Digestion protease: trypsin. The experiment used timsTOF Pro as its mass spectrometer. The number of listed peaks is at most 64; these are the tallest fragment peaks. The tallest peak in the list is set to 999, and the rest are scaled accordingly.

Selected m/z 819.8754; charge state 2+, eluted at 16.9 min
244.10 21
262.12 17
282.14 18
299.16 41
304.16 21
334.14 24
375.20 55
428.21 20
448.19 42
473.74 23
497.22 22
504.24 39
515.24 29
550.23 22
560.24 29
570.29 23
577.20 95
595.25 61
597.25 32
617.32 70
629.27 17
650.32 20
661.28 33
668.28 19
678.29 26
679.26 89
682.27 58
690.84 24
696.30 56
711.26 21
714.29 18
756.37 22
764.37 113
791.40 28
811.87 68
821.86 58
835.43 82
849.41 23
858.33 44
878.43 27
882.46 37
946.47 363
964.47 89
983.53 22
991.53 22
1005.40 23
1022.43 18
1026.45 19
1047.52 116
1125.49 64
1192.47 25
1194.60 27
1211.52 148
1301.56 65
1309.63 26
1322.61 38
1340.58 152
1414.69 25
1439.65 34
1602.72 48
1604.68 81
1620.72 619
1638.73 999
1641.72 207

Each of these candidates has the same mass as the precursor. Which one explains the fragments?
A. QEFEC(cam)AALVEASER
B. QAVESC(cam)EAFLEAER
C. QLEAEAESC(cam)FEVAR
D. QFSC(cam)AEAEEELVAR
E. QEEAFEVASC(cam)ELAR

Option B, QAVESC(cam)EAFLEAER. The b and y ion matches total 1 for A, 12 for B, 0 for C, 0 for D and 0 for E.

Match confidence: 99%
Peaks accounted for: 304.16 -> y(2), 375.20 -> y(3), 504.24 -> y(4), 617.32 -> y(5), 835.43 -> y(7), 964.47 -> y(8), 1211.52 -> y(10), 1340.58 -> y(11), 1439.65 -> y(12), 428.21 -> b(4), 515.24 -> b(5), 1022.43 -> b(9), 946.47 -> y(8)-H2O, 473.74 -> y(8)-H2O 2+, 282.14 -> b(3)-NH3, 858.33 -> b(8)-NH3, 1005.40 -> b(9)-NH3, 1638.73 -> p